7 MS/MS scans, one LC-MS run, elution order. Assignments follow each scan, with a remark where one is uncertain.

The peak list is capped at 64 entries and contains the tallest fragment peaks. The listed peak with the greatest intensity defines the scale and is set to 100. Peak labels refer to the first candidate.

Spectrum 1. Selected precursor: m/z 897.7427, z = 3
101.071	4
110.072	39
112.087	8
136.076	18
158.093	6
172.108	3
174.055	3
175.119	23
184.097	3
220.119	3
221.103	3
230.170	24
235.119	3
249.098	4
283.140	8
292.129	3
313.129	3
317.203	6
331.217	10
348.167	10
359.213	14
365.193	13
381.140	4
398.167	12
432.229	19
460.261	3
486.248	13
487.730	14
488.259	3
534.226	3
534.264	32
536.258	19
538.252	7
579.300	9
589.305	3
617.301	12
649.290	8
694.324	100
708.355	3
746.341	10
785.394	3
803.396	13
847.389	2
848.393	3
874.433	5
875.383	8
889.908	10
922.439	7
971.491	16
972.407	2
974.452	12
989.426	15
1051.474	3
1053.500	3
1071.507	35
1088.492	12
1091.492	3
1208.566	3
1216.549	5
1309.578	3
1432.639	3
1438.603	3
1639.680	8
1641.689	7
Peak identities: 175.12: y1+ +R | 534.26: y5+ | 649.29: y6+ +D | 974.45: y8+ +PK[Succinyl] | 487.73: y8++ | 1071.51: y9+ +P | 536.26: y9++ | 1208.57: y10+ +H | 317.20: b1+ +[TMT6plex]-S | 432.23: b2+ +D | 579.30: b3+ +F | 694.32: b4+ +D | 848.39: b6+ +PG | 1091.49: b8+ +QD | 158.09: y1-NH3+ | 1053.50: y9-H2O+ | 235.12: internal-HP | 283.14: internal-PGQ | 292.13: internal-YQ | 398.17: internal-DPGQ | 538.25: internal-PPK[Succinyl]D | 101.07: immonium Q | 110.07: immonium H | 112.09: immonium R-NH3 | 136.08: immonium Y | 230.17: tag ion
Best candidate: [TMT6plex]-SDFDPGQDTYQHPPK[Succinyl]DSSGQR
Est. probability: 90%
Modified residues: a TMT 6/10/11-plex tag on the N-terminus and succinylation on K15 | Elemental formula: C111[13C]4H168N31[15N]O43 | Theoretical neutral mass: 2690.2048 Da

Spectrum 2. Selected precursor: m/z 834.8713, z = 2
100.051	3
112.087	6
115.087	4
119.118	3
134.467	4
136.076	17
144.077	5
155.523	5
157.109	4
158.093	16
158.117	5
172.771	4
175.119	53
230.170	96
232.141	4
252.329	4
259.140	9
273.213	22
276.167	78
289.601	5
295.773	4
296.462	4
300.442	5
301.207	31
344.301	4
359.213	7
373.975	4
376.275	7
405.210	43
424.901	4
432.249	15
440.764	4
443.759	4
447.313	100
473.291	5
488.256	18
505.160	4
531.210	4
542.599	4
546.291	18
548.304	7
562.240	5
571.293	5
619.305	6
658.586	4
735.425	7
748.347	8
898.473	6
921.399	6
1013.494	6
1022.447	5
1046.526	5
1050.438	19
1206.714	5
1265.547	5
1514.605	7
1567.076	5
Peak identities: 175.12: y1+ +R | 276.17: y2+ +T | 405.21: y3+ +E | 619.31: y5+ +VD | 748.35: y6+ +E | 301.21: b1+ +[TMT6plex]-A | 432.25: b2+ +M | 546.29: b3+ +N | 921.40: b6+ +YD[Dehydrated]D | 1050.44: b7+ +E | 157.11: y1-H2O+ | 158.09: y1-NH3+ | 259.14: y2-NH3+ | 273.21: a1+ | 1022.45: a7+ | 505.16: internal-YD[Dehydrated]DE | 112.09: immonium R-NH3 | 136.08: immonium Y | 230.17: tag ion
Best candidate: [TMT6plex]-AMNYD[Dehydrated]DEVDETR
Est. probability: 45%
Other possibilities: [TMT6plex]-AMNYDD[Dehydrated]EVDETR (prob. 45%)

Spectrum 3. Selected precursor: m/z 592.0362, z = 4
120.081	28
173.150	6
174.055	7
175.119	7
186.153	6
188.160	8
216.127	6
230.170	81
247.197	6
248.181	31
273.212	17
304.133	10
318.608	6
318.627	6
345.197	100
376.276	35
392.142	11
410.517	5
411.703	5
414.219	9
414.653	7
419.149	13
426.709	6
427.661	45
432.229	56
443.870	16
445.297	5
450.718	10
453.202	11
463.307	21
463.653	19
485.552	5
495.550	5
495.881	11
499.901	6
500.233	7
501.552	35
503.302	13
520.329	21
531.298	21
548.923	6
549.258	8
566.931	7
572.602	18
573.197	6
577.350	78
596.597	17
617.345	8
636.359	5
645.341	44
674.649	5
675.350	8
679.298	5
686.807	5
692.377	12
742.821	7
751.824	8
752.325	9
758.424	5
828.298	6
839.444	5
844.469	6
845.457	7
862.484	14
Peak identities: 376.28: y1+ +K[TMT6plex] | 463.31: y2+ +S | 520.33: y3+ +G | 577.35: y4+ +G | 692.38: y5+ +D | 345.20: b1+ +[TMT6plex]-D | 432.23: b2+ +S | 445.30: y2-H2O+ | 503.30: y3-NH3+ | 675.35: y5-NH3+ | 414.22: b2-H2O+ | 230.17: tag ion
Best candidate: [TMT6plex]-DSM[Oxidation]EVQ[Deamidated]WHEPVSDGGSK[TMT6plex] picked at isotope +2
Est. probability: 60%
Other possibilities: [TMT6plex]-DSM[Oxidation]EVQWHEPVSDGGSK[TMT6plex] picked at isotope +3 (prob. 5%)

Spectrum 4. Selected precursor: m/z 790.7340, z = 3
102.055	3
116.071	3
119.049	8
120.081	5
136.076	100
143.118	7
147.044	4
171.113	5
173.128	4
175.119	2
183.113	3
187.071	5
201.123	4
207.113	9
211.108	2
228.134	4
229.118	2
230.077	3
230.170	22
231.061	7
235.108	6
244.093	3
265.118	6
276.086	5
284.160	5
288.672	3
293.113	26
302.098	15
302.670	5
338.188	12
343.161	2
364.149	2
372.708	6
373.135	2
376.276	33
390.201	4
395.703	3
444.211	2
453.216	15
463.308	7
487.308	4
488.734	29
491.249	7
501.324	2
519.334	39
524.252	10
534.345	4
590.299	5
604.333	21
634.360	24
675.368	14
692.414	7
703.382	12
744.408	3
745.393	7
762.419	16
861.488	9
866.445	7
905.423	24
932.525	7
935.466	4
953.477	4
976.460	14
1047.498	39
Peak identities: 376.28: y1+ +K[TMT6plex] | 519.33: y2+ +E[Methyl] | 634.36: y3+ +D | 762.42: y4+ +Q | 861.49: y5+ +V | 932.53: y6+ +A | 390.20: b1+ +[TMT6plex]-C[Carbamidomethyl] | 491.25: b2+ +T | 604.33: b3+ +L | 675.37: b4+ +A | 905.42: b6+ +DD | 976.46: b7+ +A | 1047.50: b8+ +A | 501.32: y2-H2O+ | 744.41: y4-H2O+ | 745.39: y4-NH3+ | 372.71: y4-H2O++ | 143.12: internal-VA-CO | 171.11: internal-VA | 187.07: internal-AD | 201.12: internal-EV-CO | 207.11: internal-AY-CO | 211.11: internal-EV-H2O | 228.13: internal-VQ | 229.12: internal-EV | 231.06: internal-DD | 235.11: internal-AY | 244.09: internal-QD | 265.12: internal-YE-CO | 293.11: internal-YE | 302.10: internal-ADD | 343.16: internal-VQD | 364.15: internal-AYE | 373.14: internal-ADDA | 102.06: immonium E | 136.08: immonium Y | 230.17: tag ion
Best candidate: [TMT6plex]-C[Carbamidomethyl]TLADDAAYEVAVQDE[Methyl]K[TMT6plex]
Est. probability: 90%
Modified residues: a TMT 6/10/11-plex tag on the N-terminus, carbamidomethylation on C1, methylation on E16 and a TMT 6/10/11-plex tag on K17 | Elemental formula: C96[13C]8H166N22[15N]2O36S | Theoretical neutral mass: 2369.1826 Da

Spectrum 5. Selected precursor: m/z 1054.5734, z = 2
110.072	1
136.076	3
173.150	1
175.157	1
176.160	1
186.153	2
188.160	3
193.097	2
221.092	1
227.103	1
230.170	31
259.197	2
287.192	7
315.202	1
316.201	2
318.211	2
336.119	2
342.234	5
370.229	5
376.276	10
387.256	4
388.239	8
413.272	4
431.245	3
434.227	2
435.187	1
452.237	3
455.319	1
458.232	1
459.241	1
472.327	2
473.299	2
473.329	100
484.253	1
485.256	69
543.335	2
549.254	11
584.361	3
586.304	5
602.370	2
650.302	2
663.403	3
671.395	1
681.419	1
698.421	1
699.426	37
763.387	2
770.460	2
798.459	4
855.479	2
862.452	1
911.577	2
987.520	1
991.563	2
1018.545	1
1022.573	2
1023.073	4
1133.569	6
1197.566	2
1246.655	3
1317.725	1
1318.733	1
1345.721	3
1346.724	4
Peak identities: 376.28: y1+ +K[TMT6plex] | 473.33: y2+ +P | 602.37: y3+ +E | 699.43: y4+ +P | 911.58: y6+ +LV | 287.19: b1+ +[TMT6plex]-G | 434.23: b2+ +M[Oxidation] | 549.25: b3+ +N[Deamidated] | 650.30: b4+ +T | 763.39: b5+ +L | 862.45: b6+ +V | 1197.57: b9+ +GYD | 455.32: y2-H2O+ | 584.36: y3-H2O+ | 681.42: y4-H2O+ | 370.23: b2-CH4SO+ | 485.26: b3-CH4SO+ | 586.30: b4-CH4SO+ | 798.46: b6-CH4SO+ | 855.48: b7-CH4SO+ | 1018.55: b8-CH4SO+ | 1133.57: b9-CH4SO+ | 1246.66: b10-CH4SO+ | 1345.72: b11-CH4SO+ | 259.20: a1+ | 1022.57: precursor-CH4SO++ | 193.10: internal-GY-CO | 221.09: internal-GY | 227.10: internal-PE | 336.12: internal-GYD | 435.19: internal-VGYD | 136.08: immonium Y | 230.17: tag ion | 1023.07: precursor-CH4SO++ M+1 | 1346.72: b11-CH4SO+ M+1
Best candidate: [TMT6plex]-GM[Oxidation]N[Deamidated]TLVGYDLVPEPK[TMT6plex]
Est. probability: 99%
Modified residues: a TMT 6/10/11-plex tag on the N-terminus, oxidation on M2, deamidation on N3 and a TMT 6/10/11-plex tag on K15 | Elemental formula: C89[13C]8H156N18[15N]2O29S | Theoretical neutral mass: 2107.1277 Da

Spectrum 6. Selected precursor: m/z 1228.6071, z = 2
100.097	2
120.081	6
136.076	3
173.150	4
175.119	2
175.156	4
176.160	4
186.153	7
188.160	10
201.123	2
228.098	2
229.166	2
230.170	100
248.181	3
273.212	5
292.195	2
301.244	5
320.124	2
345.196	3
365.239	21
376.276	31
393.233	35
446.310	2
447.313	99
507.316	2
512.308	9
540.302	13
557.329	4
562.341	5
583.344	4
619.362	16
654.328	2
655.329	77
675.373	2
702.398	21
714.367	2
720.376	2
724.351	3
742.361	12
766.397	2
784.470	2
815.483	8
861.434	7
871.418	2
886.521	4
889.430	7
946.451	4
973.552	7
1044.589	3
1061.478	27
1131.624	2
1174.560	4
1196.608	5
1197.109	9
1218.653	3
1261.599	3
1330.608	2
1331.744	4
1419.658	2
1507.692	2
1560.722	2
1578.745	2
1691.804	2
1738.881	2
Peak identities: 376.28: y1+ +K[TMT6plex] | 447.31: y2+ +A | 562.34: y3+ +N[Deamidated] | 619.36: y4+ +G | 766.40: y5+ +M[Oxidation] | 393.23: b1+ +[TMT6plex]-Y | 540.30: b2+ +F | 655.33: b3+ +D | 742.36: b4+ +S | 889.43: b5+ +F | 946.45: b6+ +G | 1061.48: b7+ +D | 1174.56: b8+ +L | 1261.60: b9+ +S | 1419.66: b11+ +SA | 702.40: y5-CH4SO+ | 815.48: y6-CH4SO+ | 886.52: y7-CH4SO+ | 973.55: y8-CH4SO+ | 1044.59: y9-CH4SO+ | 1131.62: y10-CH4SO+ | 1218.65: y11-CH4SO+ | 1331.74: y12-CH4SO+ | 724.35: b4-H2O+ | 871.42: b5-H2O+ | 1330.61: b10-H2O+ | 365.24: a1+ | 512.31: a2+ | 714.37: a4+ | 861.43: a5+ | 1196.61: precursor-CH4SO++ | 201.12: internal-LS | 320.12: internal-FGD | 120.08: immonium F | 136.08: immonium Y | 230.17: tag ion | 1197.11: precursor-CH4SO++ M+1
Best candidate: [TMT6plex]-YFDSFGDLSSASAIM[Oxidation]GN[Deamidated]AK[TMT6plex]
Est. probability: 99%
Modified residues: a TMT 6/10/11-plex tag on the N-terminus, oxidation on M15, deamidation on N17 and a TMT 6/10/11-plex tag on K19 | Elemental formula: C103[13C]8H168N22[15N]2O36S | Theoretical neutral mass: 2455.1983 Da

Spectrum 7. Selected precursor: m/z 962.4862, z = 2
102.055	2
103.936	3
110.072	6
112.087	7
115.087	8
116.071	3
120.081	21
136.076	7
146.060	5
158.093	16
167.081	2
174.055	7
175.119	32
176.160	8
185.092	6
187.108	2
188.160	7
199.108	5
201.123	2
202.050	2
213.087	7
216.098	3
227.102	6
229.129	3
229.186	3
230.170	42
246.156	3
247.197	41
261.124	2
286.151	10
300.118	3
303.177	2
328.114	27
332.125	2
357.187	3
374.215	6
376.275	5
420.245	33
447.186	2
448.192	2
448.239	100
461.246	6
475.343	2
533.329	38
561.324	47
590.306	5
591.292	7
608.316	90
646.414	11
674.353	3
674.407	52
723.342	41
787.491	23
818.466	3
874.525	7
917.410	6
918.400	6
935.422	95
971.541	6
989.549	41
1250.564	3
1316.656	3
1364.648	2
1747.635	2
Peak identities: 175.12: y1+ +R | 246.16: y2+ +A | 303.18: y3+ +G | 374.22: y4+ +A | 461.25: y5+ +S | 608.32: y6+ +F | 723.34: y7+ +D | 935.42: y9+ +PD | 1250.56: y12+ +LSD | 448.24: b1+ +[TMT6plex]-W[Dioxidation] | 561.32: b2+ +L | 674.41: b3+ +L | 787.49: b4+ +L | 874.53: b5+ +S | 989.55: b6+ +D | 1316.66: b9+ +PDD | 158.09: y1-NH3+ | 229.13: y2-NH3+ | 286.15: y3-NH3+ | 357.19: y4-NH3+ | 590.31: y6-H2O+ | 591.29: y6-NH3+ | 917.41: y9-H2O+ | 918.40: y9-NH3+ | 971.54: b6-H2O+ | 420.25: a1+ | 533.33: a2+ | 646.41: a3+ | 185.09: internal-DP-CO | 201.12: internal-LS | 213.09: internal-DP | 216.10: internal-SAG | 300.12: internal-SDP | 328.11: internal-DPD | 112.09: immonium R-NH3 | 120.08: immonium F | 230.17: tag ion
Best candidate: [TMT6plex]-W[Dioxidation]LLLSDPDDFSAGAR
Est. probability: 90%
Modified residues: a TMT 6/10/11-plex tag on the N-terminus and dioxidation on W1 | Elemental formula: C83[13C]4H131N20[15N]O28 | Theoretical neutral mass: 1922.9577 Da

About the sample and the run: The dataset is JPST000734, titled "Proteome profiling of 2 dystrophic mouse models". The origin of the sample is Mus musculus. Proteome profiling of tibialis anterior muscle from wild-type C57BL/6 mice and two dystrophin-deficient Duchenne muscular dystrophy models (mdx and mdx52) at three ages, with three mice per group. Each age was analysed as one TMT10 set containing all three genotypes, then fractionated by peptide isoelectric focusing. Enzymatic digestion was performed using trypsin. Instrument used: Q Exactive. Fragmentation used: HCD.